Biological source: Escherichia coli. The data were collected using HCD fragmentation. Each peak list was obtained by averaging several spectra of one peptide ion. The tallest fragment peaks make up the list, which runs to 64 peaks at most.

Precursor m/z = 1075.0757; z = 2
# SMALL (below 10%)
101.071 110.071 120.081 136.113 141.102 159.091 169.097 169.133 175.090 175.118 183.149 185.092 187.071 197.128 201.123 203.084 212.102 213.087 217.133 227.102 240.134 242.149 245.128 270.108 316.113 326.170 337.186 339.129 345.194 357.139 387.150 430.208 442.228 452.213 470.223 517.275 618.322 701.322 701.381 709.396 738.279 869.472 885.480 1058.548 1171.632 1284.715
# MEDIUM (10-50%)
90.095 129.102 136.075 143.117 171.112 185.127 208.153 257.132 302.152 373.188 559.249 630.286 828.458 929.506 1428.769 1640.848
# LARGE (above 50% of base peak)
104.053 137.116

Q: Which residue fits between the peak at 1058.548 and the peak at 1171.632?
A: Difference 113.084, in line with leucine or isoleucine (L/I) (residue mass 113.084).

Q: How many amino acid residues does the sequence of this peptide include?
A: It contains 20 residues.

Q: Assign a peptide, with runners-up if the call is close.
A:
- GLMAK(+8.01)PDGSIIETPITANFR(+10.01) (99%)

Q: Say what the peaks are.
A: M immonium 104.05 | F immonium 120.08 | a2 143.12 | b2 171.11 | y1 185.13 | internal PDG 270.11 | b3 302.15 | a4 345.19 | internal PDGS 357.14 | b4 373.19 | internal PDGSI 470.22 | y4 517.28 | y5 618.32 | y7 828.46 | y8 929.51 | y9 1058.55 | y10 1171.63 | y11 1284.72 | y13 1428.77 | y15 1640.85

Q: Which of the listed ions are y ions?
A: y1, y4, y5, y7, y8, y9, y10, y11, y13 and y15.

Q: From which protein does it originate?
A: DNA-directed RNA polymerase subunit beta' (rpoC, P0A8T7), residues 745 to 764.